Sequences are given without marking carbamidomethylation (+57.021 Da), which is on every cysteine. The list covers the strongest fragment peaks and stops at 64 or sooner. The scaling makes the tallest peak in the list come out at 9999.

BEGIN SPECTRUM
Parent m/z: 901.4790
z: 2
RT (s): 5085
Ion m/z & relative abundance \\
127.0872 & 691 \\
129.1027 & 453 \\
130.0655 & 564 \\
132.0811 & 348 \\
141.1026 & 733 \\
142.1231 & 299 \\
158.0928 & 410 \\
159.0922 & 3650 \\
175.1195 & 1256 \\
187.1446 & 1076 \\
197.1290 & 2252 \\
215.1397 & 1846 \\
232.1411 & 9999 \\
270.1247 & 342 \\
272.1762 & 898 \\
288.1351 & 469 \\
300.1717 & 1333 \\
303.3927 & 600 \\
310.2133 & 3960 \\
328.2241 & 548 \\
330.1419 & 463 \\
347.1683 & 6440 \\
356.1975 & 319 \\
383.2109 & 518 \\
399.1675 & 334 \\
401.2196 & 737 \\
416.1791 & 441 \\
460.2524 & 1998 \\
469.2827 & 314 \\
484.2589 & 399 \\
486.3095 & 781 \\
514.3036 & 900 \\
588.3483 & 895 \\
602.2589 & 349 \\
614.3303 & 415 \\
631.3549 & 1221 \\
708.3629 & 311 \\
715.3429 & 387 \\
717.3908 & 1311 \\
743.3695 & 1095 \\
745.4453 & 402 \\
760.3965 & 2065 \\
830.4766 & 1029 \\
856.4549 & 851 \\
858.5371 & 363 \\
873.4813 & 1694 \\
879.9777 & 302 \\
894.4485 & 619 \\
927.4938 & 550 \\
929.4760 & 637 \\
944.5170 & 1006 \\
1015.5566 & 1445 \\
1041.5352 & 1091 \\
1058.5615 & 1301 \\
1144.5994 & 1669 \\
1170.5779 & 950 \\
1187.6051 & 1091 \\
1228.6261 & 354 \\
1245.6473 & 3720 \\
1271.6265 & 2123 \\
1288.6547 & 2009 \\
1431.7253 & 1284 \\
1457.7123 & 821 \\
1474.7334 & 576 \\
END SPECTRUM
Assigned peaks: -
Proposed sequence: unidentified

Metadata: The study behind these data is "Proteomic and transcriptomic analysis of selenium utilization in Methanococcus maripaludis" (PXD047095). This one is from Methanococcus maripaludis. Experimental condition: strain: JJ (DSM 2067); genome: CP026606; material: cells; medium: McSe medium. Proteins were digested with trypsin. Spectra were acquired by HCD fragmentation; the instrument was Q Exactive.